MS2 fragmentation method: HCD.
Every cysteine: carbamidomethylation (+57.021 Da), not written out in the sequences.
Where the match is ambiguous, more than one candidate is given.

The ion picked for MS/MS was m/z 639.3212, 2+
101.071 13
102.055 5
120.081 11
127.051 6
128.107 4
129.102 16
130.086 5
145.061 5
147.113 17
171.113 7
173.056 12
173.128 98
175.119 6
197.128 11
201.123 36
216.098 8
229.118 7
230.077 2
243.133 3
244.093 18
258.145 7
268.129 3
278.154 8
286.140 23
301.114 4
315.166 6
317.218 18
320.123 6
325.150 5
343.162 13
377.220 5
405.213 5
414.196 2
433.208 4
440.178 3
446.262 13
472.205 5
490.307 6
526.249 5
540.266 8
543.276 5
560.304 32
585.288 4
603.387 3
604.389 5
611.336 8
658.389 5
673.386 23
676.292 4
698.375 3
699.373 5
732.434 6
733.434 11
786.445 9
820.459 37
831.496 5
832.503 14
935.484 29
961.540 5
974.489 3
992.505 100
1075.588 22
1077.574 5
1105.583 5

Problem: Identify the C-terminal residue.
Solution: Lysine (K).

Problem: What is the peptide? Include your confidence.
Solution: GDIGDFINEGLK, high

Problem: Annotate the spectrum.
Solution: {"102.055": "immonium E", "120.081": "immonium F", "129.102": "y1-H2O", "130.086": "y1-NH3", "145.061": "a2", "147.113": "y1", "171.113": "internal-IG", "173.056": "b2", "216.098": "internal-NE-CO", "229.118": "internal-DI", "244.093": "internal-NE", "258.145": "a3", "268.129": "b3-H2O", "286.140": "b3", "301.114": "internal-NEG", "317.218": "y3", "320.123": "internal-GDF", "325.150": "b4-H2O", "343.162": "b4", "414.196": "internal-INEG", "433.208": "internal-IGDF", "440.178": "b5-H2O", "446.262": "y4", "543.276": "y5-NH3", "560.304": "y5", "673.386": "y6", "820.459": "y7", "935.484": "y8", "974.489": "y9-H2O", "992.505": "y9", "1105.583": "y10"}
Apparently also in the isolation window: TVNEVELLVMK, 2+, precursor 637.85. Ions: b2 201.123, y2 278.154, b3 315.166, y3 377.220, y4 490.307, y5 603.387, y6 732.434, y7 831.496